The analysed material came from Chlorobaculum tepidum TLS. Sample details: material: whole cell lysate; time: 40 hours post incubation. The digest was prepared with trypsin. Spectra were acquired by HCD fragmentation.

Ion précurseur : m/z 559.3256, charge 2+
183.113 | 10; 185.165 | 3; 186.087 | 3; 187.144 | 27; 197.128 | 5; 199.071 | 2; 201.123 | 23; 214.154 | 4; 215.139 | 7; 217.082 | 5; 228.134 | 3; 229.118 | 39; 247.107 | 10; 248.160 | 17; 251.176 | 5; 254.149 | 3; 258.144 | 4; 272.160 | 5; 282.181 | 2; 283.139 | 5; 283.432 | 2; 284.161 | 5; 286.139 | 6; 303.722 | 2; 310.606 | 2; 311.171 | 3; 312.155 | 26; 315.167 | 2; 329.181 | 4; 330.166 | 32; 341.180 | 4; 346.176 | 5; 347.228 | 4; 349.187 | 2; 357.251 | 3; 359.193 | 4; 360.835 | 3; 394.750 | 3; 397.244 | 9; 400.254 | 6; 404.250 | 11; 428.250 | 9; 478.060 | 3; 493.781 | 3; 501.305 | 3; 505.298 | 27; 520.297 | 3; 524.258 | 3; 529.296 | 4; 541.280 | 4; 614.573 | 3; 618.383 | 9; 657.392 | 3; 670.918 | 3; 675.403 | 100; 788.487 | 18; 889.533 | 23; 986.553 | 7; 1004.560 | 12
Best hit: LDTIGITGVTK
Match confidence: 0.99
Next best: none in contention
Mods: none; Formula: C49H88N12O17; Precursor error: -2.1 ppm; Organism: Chlorobaculum tepidum; Order not fixed by the main ion series: T10-K11
Annotated peaks: 675.403 [y7] | 229.118 [b2] | 330.166 [b3] | 187.144 [int TI-CO] | 505.298 [y5] | 312.155 [b3-H2O] | 889.533 [y9] | 201.123 [a2] | 788.487 [y8] | 248.160 [y2] | 1004.560 [y10] | 404.250 [y4] | 618.383 [y6] | 986.553 [y10-H2O] | 215.139 [int TI] | 197.128 [int TI-H2O] | 272.160 [int TIG] | 217.082 [int DT] | 359.193 [int TGVT] | 258.144 [int TGV] | 329.181 [int GITG] | 347.228 [y3] | 254.149 [int TIG-H2O] | 657.392 [y7-H2O] | 493.781 [y10-H2O++] | 394.750 [y8++] | 199.071 [int DT-H2O]